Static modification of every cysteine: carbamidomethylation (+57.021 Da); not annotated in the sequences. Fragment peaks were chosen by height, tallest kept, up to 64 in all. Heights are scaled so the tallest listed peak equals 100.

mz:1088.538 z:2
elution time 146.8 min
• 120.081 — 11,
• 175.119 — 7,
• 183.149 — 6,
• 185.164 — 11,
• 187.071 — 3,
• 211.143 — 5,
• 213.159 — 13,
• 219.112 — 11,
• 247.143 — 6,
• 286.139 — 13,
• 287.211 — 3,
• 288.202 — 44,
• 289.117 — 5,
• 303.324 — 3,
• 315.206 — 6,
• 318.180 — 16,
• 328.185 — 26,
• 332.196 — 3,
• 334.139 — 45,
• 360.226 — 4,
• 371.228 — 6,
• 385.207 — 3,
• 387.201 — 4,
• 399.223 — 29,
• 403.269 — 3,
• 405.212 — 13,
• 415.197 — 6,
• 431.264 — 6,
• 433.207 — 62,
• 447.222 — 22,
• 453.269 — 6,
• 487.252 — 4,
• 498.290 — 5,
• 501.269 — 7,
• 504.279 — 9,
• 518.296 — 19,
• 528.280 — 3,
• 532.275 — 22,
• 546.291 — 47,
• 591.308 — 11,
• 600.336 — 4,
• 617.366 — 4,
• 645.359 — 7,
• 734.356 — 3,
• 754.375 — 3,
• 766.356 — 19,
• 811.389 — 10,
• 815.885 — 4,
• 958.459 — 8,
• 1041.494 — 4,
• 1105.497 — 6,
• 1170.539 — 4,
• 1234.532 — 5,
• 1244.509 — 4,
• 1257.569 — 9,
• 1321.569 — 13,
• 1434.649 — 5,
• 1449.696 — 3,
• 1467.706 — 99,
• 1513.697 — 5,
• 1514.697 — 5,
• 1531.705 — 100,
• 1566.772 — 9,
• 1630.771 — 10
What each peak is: {"imm. F": 120.081, "y1": 175.119, "int PL-CO": 183.149, "a2": 185.164, "int DA": 187.071, "int PL": 211.143, "b2": 213.159, "int AF": 219.112, "int FV": 247.143, "int VDA": 286.139, "y2": 288.202, "int AFV": 318.180, "b3": 328.185, "int DAF": 334.139, "a4": 371.228, "b4": 399.223, "int VDAF": 433.207, "y4-NH3": 487.252, "y4": 504.279, "a5": 518.296, "b5-H2O": 528.280, "b5": 546.291, "y5": 591.308, "a6": 617.366, "b6": 645.359, "y13-CH4SO++": 734.356, "y6": 754.375, "y13++": 766.356, "y7": 811.389, "y14++": 815.885, "y8": 958.459, "y9-CH4SO": 1041.494, "y9": 1105.497, "y10-CH4SO": 1170.539, "y10": 1234.532, "y11-CH4SO": 1257.569, "y11": 1321.569, "y12": 1434.649, "y13-CH4SO": 1467.706, "y13-H2O": 1513.697, "y13-H2O iso1": 1514.697, "y13": 1531.705, "y14-CH4SO": 1566.772, "y14": 1630.771}
Interpretation: IVDAFVPLSEM(ox)FGYSTDLR (99%)
Modified residues: oxidation on M11 | Molecular formula: C99H150N22O31S | Calculated mass: 2175.0558 Da | Backbone bonds with an ion: 16 of 18 | Neutral mass: 2175.061 Da

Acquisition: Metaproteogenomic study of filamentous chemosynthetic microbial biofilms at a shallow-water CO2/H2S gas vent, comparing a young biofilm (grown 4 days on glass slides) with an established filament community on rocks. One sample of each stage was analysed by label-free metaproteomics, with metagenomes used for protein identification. The sample: organism: microbial mat metagenome (Epsilon- and Gammaproteobacteria); material: filamentous microbial biofilm; setting: shallow-water marine gas vent, about 3 m depth; extract: total protein, Laemmli buffer and urea, in-gel trypsin digest; method: label-free nanoLC-MS/MS, C18, Q Exactive HF, data-dependent acquisition. The digesting enzyme was trypsin.